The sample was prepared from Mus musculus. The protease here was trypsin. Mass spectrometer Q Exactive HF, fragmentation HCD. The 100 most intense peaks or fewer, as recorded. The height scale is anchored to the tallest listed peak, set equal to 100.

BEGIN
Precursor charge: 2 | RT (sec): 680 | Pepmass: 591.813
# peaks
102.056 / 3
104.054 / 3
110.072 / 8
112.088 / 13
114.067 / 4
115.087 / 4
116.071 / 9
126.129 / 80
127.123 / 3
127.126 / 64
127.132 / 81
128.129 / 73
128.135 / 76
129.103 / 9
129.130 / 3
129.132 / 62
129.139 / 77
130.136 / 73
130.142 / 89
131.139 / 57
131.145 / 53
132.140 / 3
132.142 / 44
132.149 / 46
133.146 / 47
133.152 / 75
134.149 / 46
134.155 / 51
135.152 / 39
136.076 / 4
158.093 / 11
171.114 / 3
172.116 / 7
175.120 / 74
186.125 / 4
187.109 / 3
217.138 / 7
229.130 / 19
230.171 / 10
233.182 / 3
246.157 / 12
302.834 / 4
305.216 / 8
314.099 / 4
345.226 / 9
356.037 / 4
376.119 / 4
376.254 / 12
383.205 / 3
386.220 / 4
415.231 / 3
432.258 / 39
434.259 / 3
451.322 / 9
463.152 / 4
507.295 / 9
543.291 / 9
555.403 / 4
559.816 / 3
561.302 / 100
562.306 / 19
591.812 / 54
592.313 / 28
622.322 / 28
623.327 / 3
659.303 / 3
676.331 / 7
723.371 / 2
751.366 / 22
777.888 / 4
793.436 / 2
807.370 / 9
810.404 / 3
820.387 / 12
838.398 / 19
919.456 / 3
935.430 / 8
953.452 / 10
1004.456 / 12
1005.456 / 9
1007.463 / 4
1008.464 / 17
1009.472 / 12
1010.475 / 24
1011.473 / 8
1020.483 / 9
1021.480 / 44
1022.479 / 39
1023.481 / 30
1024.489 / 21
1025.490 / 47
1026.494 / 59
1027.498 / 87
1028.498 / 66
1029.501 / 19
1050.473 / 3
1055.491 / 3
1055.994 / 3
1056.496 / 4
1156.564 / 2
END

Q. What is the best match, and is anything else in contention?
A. {"[+304.2071]-AMDESVAR": "99%"}

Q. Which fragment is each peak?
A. imm(E) 102.056; imm(M) 104.054; imm(R-NH3) 112.088; tag reporter 126.129; tag reporter 127.123; tag reporter 127.126; tag reporter 127.132; tag reporter 128.129; tag reporter 128.135; tag reporter 129.130; tag reporter 129.132; tag reporter 129.139; tag reporter 130.136; tag reporter 130.142; tag reporter 131.139; tag reporter 131.145; tag reporter 132.140; tag reporter 132.142; tag reporter 132.149; tag reporter 133.146; tag reporter 133.152; tag reporter 134.149; tag reporter 134.155; tag reporter 135.152; y1-NH3 158.093; VA internal 171.114; y1 175.120; SV internal 187.109; y2-NH3 229.130; y2 246.157; tag ion 305.216; y3 345.226; MDE internal 376.119; b1 376.254; y4-NH3 415.231; y4 432.258; MDES internal 463.152; b2 507.295; y5-H2O 543.291; y5 561.302; y5 isotope 562.306; precursor++ 591.812; precursor++ isotope 592.313; b3 622.322; b3 isotope 623.327; y6-NH3 659.303; y6 676.331; a4 723.371; b4 751.366; y7 807.370; a5 810.404; b5-H2O 820.387; b5 838.398; b6-H2O 919.456

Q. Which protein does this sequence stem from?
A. Retinol dehydrogenase 14 (Rdh14, Q9ERI6), residues 313 to 320.